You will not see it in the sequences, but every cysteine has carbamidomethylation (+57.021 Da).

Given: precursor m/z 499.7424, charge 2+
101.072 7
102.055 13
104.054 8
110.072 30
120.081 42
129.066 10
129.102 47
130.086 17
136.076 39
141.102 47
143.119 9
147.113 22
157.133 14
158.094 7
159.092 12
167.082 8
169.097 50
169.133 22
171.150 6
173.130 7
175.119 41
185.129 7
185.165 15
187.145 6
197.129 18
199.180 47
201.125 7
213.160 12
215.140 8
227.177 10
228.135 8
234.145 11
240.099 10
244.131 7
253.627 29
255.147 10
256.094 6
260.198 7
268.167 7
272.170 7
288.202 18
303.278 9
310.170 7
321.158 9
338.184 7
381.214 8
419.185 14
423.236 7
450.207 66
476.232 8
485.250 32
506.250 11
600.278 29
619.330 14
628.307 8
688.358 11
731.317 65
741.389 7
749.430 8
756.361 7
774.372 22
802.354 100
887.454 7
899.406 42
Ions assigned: 175.119 -> y1 +R | 338.184 -> y2 +Y | 485.250 -> y3 +F | 600.278 -> y4 +D | 731.317 -> y5 +M | 802.354 -> y6 +A | 899.406 -> y7 +P | 450.207 -> y7++ | 197.129 -> b2 +VP | 268.167 -> b3 +A | 158.094 -> y1-NH3 | 321.158 -> y2-NH3 | 169.133 -> a2 | 141.102 -> int(PA-CO) | 169.097 -> int(PA) | 104.054 -> M immonium | 120.081 -> F immonium | 136.076 -> Y immonium
Putative IDs: {"VPAMDFYR": 0.99}
PTMs: none
Chemical formula: C46H67N11O12S
Theoretical neutral mass: 997.4691 Da
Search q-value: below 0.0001
Protein match: Receptor-type tyrosine-protein phosphatase N2 (PTPRN2, Q92932)
Position in protein: 64-71
Protein's organism: Homo sapiens
Precursor neutral mass: 997.470 Da
Residues whose order the peaks leave open: none

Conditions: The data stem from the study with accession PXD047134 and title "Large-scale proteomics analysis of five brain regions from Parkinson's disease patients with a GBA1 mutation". The biological material was derived from Homo sapiens. Sample details: material: brain tissue; clinical group: control. The enzyme used for digestion was trypsin. Fragmentation by HCD; spectra measured on Q Exactive HF.